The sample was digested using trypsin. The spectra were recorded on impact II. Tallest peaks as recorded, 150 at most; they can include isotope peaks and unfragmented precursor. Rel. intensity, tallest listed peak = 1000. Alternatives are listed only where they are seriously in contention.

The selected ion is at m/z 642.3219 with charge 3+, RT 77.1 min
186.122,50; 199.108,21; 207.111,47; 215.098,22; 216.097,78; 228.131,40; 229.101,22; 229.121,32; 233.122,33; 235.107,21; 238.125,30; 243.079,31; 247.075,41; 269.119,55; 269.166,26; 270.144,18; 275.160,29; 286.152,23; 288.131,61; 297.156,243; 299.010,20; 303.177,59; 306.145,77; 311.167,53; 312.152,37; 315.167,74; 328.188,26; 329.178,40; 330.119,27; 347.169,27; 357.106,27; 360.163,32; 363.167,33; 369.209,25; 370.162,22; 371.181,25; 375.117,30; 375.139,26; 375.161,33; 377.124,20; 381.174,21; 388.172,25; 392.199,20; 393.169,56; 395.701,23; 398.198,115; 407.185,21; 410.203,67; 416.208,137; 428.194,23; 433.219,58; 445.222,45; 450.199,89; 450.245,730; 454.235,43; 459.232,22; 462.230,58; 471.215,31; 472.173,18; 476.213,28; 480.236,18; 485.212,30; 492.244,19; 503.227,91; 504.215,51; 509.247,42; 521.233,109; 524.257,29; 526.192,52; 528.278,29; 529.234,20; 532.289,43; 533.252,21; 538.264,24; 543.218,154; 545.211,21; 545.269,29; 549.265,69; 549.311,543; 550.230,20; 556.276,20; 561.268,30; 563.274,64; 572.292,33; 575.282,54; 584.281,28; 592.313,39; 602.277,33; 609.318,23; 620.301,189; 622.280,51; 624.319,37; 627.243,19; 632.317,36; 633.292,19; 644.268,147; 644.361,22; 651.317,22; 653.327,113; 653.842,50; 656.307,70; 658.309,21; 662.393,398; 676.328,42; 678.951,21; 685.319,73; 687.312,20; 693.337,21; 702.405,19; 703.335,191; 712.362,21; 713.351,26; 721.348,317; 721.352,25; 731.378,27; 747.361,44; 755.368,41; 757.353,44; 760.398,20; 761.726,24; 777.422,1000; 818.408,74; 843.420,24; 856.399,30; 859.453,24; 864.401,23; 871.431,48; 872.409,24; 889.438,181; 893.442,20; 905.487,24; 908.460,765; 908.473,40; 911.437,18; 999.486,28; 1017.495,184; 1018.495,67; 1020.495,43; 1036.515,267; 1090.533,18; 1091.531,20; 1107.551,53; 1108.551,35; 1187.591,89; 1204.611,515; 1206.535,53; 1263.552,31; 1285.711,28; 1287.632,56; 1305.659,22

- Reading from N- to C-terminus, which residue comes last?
  R, that is, arginine.

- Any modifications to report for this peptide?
  No, none to report.

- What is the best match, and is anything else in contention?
  #1 ASFSQVTPAQMDLVFQR (confidence 99%)

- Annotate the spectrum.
  - TP internal, 199.108
- SF-CO internal, 207.111
- SQ internal, 216.097
- SF internal, 235.107
- MD internal, 247.075
- TPA internal, 270.144
- y4^2+, 275.160
- y2-NH3, 286.152
- b3-H2O, 288.131
- PAQ internal, 297.156
- y2, 303.177
- b3, 306.145
- SQV internal, 315.167
- DLV internal, 328.188
- QVT internal, 329.178
- FSQ internal, 363.167
- VTPA internal, 369.209
- b4-H2O, 375.161
- b4, 393.169
- PAQM internal, 428.194
- y3-NH3, 433.219
- SFSQ internal, 450.199
- y3, 450.245
- FSQV internal, 462.230
- b5-H2O, 503.227
- b5-NH3, 504.215
- b5, 521.233
- y4-NH3, 532.289
- PAQMD internal, 543.218
- y9-H2O^2+, 545.269
- y4, 549.311
- b6, 620.301
- y11^2+, 653.327
- PAQMDL internal, 656.307
- y5, 662.393
- b7-H2O, 703.335
- b7, 721.348
- y6-NH3, 760.398
- y6, 777.422
- b8, 818.408
- b9-H2O, 871.431
- b9-NH3, 872.409
- b9, 889.438
- y7, 908.460
- b10-H2O, 999.486
- b10, 1017.495
- b10 M+1, 1018.495
- y8, 1036.515
- y9-NH3, 1090.533
- y9-NH3 M+1, 1091.531
- y9, 1107.551
- y9 M+1, 1108.551
- y10-NH3, 1187.591
- y10, 1204.611
- b12, 1263.552
- y11-H2O, 1287.632
- y11, 1305.659

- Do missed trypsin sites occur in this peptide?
  The peptide contains none.

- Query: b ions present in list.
  b3, b4, b5, b6, b7, b8, b9, b10 and b12.

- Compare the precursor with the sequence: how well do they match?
  Computed m/z 642.3244, giving -3.8 ppm error.

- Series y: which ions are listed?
  y2, y3, y4, y5, y6, y7, y8, y9, y10 and y11.